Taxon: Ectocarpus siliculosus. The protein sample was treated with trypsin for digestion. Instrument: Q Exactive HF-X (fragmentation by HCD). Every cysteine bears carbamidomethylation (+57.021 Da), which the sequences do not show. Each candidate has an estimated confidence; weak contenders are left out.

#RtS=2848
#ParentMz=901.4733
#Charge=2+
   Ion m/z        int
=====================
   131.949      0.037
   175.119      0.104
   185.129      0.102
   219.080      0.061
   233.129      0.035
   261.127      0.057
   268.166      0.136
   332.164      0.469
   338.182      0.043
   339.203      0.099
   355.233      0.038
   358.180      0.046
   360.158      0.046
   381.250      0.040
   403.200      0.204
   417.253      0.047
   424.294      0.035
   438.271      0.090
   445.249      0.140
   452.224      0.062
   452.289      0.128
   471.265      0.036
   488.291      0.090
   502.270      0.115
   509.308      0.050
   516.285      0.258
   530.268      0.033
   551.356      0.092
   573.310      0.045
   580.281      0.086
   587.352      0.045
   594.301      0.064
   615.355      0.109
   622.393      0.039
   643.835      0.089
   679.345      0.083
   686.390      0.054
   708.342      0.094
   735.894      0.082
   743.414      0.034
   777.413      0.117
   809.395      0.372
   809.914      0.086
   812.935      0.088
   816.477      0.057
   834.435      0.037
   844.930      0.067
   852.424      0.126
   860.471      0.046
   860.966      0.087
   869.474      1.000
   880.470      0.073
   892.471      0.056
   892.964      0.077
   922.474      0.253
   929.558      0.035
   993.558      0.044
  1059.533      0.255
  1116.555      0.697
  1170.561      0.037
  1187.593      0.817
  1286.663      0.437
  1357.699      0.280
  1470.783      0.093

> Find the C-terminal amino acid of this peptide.
Arginine [R].

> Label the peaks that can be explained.
y1 = 175.119, y2 = 338.182, y3 = 452.224, y4 = 580.281, y5 = 708.342, y6 = 809.395, y7 = 922.474, y8 = 1059.533, y8^2 = 530.268, y9 = 1116.555, y10 = 1187.593, y10^2 = 594.301, y11 = 1286.663, y11^2 = 643.835, y12 = 1357.699, y13 = 1470.783, y13^2 = 735.894, y15^2 = 844.930, b2 = 185.129, b3 = 332.164, b4 = 445.249, b5 = 516.285, b6 = 615.355, b7 = 686.390, b8 = 743.414, b9 = 880.470, b10 = 993.558, y10-NH3 = 1170.561, y15-CH4SO^2 = 812.935, b3-CH4SO = 268.166, b4-CH4SO = 381.250, b5-CH4SO = 452.289, b6-CH4SO = 551.356, b7-CH4SO = 622.393, b9-CH4SO = 816.477, b10-CH4SO = 929.558, a4 = 417.253, a5 = 488.291, precursor-CH4SO^2 = 869.474, precursor-H2O^2 = 892.471, precursor-NH3^2 = 892.964, int. AM[Oxidation] = 219.080, int. M[Oxidation]L = 261.127, int. LAVA = 355.233, int. AM[Oxidation]LA = 403.200

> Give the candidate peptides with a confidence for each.
IAM[Oxidation]LAVAGHLTQQNYR, probability 99%

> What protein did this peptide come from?
Light harvesting complex protein (LHCP6, D7FNP8), residues 43 to 58.

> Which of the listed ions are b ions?
b2, b3, b4, b5, b6, b7, b8, b9 and b10.

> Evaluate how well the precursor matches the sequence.
+0.9 ppm, based on a calculated m/z of 901.4725.

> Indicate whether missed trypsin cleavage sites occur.
The peptide contains none.